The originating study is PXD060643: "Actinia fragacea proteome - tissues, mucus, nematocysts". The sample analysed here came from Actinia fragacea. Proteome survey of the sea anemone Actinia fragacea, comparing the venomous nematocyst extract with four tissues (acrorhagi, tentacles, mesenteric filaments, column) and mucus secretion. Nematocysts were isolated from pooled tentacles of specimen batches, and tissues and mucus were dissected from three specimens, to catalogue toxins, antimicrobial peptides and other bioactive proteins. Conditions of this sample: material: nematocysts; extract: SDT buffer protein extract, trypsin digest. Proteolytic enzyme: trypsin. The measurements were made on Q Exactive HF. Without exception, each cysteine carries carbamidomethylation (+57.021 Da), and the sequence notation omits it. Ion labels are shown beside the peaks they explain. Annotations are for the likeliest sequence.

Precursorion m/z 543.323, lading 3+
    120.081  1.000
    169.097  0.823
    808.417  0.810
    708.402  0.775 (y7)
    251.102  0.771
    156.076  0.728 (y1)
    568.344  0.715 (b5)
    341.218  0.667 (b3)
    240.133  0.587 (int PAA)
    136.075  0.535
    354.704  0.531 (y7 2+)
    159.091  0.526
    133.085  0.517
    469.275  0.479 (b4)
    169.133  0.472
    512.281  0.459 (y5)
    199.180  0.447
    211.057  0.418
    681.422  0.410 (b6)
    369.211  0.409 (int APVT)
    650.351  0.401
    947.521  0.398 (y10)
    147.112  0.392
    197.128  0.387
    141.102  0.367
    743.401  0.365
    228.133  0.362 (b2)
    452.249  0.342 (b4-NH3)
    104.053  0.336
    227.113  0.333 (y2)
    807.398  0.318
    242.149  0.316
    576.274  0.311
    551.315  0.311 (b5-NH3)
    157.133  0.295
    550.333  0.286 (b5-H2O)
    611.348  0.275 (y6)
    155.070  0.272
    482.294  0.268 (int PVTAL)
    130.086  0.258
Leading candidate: QVLQVIPAAPVTALAH
Assignment confidence: 99%
Next best: none in contention
Chemical formula: C75H126N20O20
Explained intensity: 45%
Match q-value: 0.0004
Protein match: Lethal(2) giant larvae protein homolog 1-like isoform X1 (LOC116296285, A0A6P8I5D4)
Neutral mass: 1626.947 Da